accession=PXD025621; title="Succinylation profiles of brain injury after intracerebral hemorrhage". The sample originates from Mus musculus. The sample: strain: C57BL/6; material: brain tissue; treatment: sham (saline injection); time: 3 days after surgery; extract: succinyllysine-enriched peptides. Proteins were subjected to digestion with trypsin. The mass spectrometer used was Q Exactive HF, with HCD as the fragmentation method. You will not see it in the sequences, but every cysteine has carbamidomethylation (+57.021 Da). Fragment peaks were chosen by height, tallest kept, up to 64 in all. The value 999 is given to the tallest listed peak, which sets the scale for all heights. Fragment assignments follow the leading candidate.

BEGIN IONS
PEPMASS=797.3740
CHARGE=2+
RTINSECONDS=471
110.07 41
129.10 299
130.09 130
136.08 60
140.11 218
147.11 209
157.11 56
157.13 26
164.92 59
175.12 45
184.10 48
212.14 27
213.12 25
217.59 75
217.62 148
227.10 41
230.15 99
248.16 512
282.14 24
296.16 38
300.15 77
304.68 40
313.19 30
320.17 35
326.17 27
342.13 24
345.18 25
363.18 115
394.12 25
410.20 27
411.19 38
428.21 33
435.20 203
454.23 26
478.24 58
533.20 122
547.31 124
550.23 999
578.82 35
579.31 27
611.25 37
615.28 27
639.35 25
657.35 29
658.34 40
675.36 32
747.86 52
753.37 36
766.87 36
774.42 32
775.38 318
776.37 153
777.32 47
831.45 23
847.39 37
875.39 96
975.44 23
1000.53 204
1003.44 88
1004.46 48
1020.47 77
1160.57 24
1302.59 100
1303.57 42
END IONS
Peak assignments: 147.11 y1; 248.16 y2; 363.18 y3; 320.17 b2; 435.20 b3; 550.23 b4; 875.39 b7; 1003.44 b8; 129.10 y1-18; 130.09 y1-17; 230.15 y2-18; 533.20 b4-17; 227.10 internal PE; 326.17 internal PEV; 342.13 internal DPE; 394.12 internal YDD; 454.23 internal PEVQ; 136.08 imm(Y)
First choice: RYDDPEVQK[Succinyl]DTK
Estimated confidence: 0.99
Mods: succinylation on K9; Molecular formula: C67H104N18O27; Monoisotopic mass: 1592.7318 Da; Precursor mass error: +1.0 ppm; Matched intensity: 53%; Protein: Stress-70 protein, mitochondrial (Hspa9, P38647); Order taken from the database: R1-Y2, P5-V7